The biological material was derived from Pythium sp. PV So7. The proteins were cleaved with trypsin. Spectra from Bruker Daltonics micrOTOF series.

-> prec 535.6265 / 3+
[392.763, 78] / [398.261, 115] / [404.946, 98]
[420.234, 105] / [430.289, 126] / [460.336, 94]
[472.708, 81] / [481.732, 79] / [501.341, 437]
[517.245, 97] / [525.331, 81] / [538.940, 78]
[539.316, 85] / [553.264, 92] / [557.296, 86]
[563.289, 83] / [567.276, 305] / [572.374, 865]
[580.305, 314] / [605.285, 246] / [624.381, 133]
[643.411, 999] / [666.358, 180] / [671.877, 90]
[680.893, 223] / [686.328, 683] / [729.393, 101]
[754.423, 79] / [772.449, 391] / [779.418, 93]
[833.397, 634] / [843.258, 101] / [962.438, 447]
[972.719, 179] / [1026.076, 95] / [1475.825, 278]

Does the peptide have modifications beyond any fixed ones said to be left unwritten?
Affirmative: acetylation on the N-terminus.

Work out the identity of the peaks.
b8++ 481.732
y5 501.341
b9++ 517.245
b5 557.296
y6 572.374
y7 643.411
y13-H2O++ 671.877
y13++ 680.893
b6 686.328
y14-H2O++ 729.393
y8 772.449
b7 833.397
b8 962.438
y14 1475.825

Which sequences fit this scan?
1. (ac)-SDLKAEFEAAAALVK (confidence 99%)

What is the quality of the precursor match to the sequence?
The theoretical m/z is 535.6225, which gives an error of +7.4 ppm.